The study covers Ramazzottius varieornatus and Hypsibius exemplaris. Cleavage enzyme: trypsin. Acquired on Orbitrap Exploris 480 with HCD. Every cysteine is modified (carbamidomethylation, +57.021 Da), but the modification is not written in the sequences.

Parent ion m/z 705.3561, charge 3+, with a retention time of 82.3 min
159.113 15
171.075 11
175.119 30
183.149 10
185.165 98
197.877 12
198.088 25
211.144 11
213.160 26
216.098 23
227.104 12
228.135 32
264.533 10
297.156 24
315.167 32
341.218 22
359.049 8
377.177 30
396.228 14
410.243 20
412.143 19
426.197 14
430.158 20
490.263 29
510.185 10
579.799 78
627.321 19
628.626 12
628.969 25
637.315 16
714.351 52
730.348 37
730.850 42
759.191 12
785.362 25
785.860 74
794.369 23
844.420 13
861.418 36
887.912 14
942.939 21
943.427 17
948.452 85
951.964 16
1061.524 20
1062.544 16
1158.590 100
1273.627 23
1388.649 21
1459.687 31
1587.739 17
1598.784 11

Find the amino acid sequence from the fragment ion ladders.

The precursor m/z of 705.3561 at charge 3+ translates to a neutral mass of 2113.046 Da.

y ladder from the C-terminus, baseline water + proton = 19.018:
y1 175.119: +156.101 = R
y3 377.177: +202.058 = tentatively A + M, or D + S, order unknown
y4 490.263: +113.086 = L/I
y5 627.321: +137.058 = H
y6 714.351: +87.030 = S
y7 861.418: +147.067 = F
y8 948.452: +87.034 = S
y9 1061.524: +113.072 = L/I
y10 1158.590: +97.066 = P
y11 1273.627: +115.037 = D
y12 1388.649: +115.022 = D
y13 1459.687: +71.038 = A
y14 1587.739: +128.052 = Q
The last y ion falls 526.31 short of MH+, which corresponds to a gap that this step does not resolve

For the b series, read from the N-terminus and start from a proton (1.007):
b2 213.160: +212.153 = tentatively L/I + V, order unknown
b3 341.218: +128.058 = Q

Given the precursor mass, the b ion at 341.218 and the y ion at 1587.739 break bonds that are 186.10 apart: tentatively S + V, order unknown

These steps get as far as [212.153]Q[186.10]QADDPLSFSHL[202.058]R, leaving the gaps open. Any L could be I.

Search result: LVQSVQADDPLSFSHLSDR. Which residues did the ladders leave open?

212.153 = LV (calculated 212.152)
186.10 = SV (calculated 186.100)
202.058 = SD (calculated 202.059)
Whole peptide: calculated 2113.044 Da, measured 2113.046.

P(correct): 99%
Marked peaks:
y1+ 175.12
y3+ 377.18
y4+ 490.26
y5+ 627.32
y6+ 714.35
y7+ 861.42
y8+ 948.45
y9+ 1061.52
y10+ 1158.59
y10++ 579.80
y11+ 1273.63
y11++ 637.32
y12+ 1388.65
y13+ 1459.69
y13++ 730.35
y14+ 1587.74
y14++ 794.37
b2+ 213.16
b3+ 341.22
y14-H2O++ 785.36
y14-NH3++ 785.86
y17-NH3++ 942.94
b4-H2O+ 410.24
a2+ 185.17
PL-CO internal 183.15
QS-H2O internal 198.09
PL internal 211.14
QS internal 216.10
VQ internal 228.14
VQS-H2O internal 297.16
VQS internal 315.17
QADD internal 430.16
y13++ M+1 730.85